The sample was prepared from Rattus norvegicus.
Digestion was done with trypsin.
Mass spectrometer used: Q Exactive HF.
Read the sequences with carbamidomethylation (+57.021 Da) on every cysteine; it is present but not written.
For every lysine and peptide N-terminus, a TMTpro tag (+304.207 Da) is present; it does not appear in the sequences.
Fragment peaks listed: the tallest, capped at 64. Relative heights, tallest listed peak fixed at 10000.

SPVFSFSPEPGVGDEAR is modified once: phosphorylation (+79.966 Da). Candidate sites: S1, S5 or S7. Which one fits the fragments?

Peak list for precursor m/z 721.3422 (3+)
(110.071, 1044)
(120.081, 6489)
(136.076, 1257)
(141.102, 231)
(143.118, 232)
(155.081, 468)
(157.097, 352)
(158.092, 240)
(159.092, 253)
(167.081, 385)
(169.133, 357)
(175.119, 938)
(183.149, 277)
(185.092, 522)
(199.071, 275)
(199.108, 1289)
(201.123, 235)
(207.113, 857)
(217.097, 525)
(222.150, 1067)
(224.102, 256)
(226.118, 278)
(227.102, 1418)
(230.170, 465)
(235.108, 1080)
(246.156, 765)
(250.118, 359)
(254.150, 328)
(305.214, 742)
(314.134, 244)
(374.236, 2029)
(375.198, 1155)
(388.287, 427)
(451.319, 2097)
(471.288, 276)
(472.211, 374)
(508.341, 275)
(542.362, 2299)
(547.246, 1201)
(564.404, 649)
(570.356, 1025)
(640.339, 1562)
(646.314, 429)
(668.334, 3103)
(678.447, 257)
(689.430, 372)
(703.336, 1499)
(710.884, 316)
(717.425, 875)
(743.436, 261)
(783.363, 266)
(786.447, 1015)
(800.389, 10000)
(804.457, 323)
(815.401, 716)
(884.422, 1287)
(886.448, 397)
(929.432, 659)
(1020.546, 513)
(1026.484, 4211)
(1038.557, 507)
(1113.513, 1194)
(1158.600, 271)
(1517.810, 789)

site: S1 | peptide: S(+79.97)PVFSFSPEPGVGDEAR. The signal assigned to b3+ at 668.334 and b4+ at 815.401 is compatible with S1 and not with S5. Ion(s) b3+ at 668.334, b4+ at 815.401 and y11+ at 1113.513: match for S1, no match for S7.

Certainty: near certain, 99%
Matched peaks: 175.119: y1+, 246.156: y2+, 375.198: y3+, 547.246: y5+, 646.314: y6+, 703.336: y7+, 800.389: y8+, 929.432: y9+, 1026.484: y10+, 1113.513: y11+, 472.211: b1+, 668.334: b3+, 815.401: b4+, 158.092: y1-NH3+, 783.363: y8-NH3+, 471.288: b2-H3PO4+, 570.356: b3-H3PO4+, 717.425: b4-H3PO4+, 804.457: b5-H3PO4+, 884.422: b5-H2O+, 1038.557: b7-H3PO4+, 640.339: a3+, 155.081: PG internal, 157.097: GV internal, 167.081: SP-H2O internal, 185.092: SP internal, 199.108: PE-CO internal, 207.113: FS-CO internal, 217.097: FS-H2O internal, 227.102: PE internal, 235.108: FS internal, 254.150: PGV internal, 314.134: SPE internal, 120.081: imm(F), 305.214: cleaved tag